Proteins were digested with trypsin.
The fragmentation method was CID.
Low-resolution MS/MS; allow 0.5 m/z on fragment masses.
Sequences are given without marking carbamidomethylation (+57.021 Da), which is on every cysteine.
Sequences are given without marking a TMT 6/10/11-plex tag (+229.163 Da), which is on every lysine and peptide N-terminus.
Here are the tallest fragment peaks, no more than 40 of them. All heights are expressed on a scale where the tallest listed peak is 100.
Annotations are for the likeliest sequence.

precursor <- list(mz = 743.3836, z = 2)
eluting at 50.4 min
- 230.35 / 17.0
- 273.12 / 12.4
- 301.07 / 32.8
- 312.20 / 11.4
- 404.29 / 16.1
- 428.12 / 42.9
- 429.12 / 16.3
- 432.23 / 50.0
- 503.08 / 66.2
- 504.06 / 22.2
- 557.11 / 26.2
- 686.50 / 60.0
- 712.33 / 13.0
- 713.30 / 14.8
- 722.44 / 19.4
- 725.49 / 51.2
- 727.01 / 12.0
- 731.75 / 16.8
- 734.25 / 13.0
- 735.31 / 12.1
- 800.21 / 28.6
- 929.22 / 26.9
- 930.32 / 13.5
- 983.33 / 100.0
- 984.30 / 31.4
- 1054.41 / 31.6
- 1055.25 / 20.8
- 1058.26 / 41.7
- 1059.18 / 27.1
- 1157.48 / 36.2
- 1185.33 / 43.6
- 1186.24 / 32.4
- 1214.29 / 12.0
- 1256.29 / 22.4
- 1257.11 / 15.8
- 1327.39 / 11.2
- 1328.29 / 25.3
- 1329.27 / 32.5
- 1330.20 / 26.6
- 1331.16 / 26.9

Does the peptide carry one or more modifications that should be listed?
No, there is none to report.

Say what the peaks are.
273.12: a1
301.07: b1
404.29: a2
428.12: y4
429.12: y4 isotope
432.23: b2
503.08: b3
504.06: b3 isotope
557.11: y5
686.50: y6
734.25: p-H2O++
800.21: b6
929.22: b7
930.32: b7 isotope
983.33: y9
984.30: y9 isotope
1054.41: y10
1055.25: y10 isotope
1058.26: b8
1059.18: b8 isotope
1157.48: b9
1185.33: y11
1186.24: y11 isotope
1214.29: b10

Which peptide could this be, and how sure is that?
1) AMAPAEEEVGPR (prob. 99%)

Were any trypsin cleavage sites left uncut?
None present.